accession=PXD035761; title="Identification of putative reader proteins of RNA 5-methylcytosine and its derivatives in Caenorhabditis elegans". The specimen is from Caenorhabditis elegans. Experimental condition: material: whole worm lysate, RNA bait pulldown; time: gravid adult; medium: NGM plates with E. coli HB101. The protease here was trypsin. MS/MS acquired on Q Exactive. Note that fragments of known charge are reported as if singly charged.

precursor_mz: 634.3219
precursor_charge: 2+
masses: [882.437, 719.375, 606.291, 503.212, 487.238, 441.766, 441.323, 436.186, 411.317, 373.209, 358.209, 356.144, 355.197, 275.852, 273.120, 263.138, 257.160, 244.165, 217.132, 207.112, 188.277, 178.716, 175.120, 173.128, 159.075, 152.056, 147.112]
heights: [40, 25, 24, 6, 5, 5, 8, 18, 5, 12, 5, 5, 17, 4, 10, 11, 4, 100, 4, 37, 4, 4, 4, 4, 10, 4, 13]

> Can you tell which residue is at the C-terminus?
Lysine (K)

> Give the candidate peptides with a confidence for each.
TGGGLYLGLC[Carbamidomethyl]EK [very strong, 99%]

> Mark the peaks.
147.112 is y1 | 436.186 is y3 | 606.291 is y5 | 882.437 is y7 | 159.075 is b2 | 273.120 is b4 | 719.375 is b8

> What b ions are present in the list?
b2, b4 and b8.

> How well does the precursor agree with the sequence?
Theoretical m/z 634.3212; mass error +1.1 ppm.

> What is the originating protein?
Basement membrane proteoglycan (unc-52, Q06561), residues 943 to 954.

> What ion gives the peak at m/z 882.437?
At m/z 882.437 the ion is y7, which denotes the last 7 residues (YLGLCEK), charge 1+.